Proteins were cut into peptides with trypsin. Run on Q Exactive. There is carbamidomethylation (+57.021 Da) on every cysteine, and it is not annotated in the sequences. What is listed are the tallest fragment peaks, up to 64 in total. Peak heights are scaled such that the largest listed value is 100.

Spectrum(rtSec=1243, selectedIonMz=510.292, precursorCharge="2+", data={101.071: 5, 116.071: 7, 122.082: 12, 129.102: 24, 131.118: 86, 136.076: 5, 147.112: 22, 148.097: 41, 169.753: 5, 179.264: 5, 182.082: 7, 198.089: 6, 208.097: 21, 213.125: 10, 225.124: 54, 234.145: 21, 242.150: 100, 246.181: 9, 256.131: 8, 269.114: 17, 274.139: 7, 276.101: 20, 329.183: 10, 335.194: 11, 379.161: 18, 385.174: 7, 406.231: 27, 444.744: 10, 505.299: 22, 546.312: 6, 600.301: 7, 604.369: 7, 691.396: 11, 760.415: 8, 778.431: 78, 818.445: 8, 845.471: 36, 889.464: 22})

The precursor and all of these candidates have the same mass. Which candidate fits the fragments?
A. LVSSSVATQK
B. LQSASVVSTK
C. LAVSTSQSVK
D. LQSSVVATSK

D

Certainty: very high, 99%
Peak annotations: 147.112: y1, 234.145: y2, 335.194: y3, 406.231: y4, 505.299: y5, 604.369: y6, 691.396: y7, 778.431: y8, 242.150: b2, 329.183: b3, 129.102: y1-H2O, 760.415: y8-H2O, 889.464: y9-NH3, 444.744: y9-H2O^2, 225.124: b2-NH3, 256.131: internal SSV-H2O, 274.139: internal SSV, 101.071: Imm-Q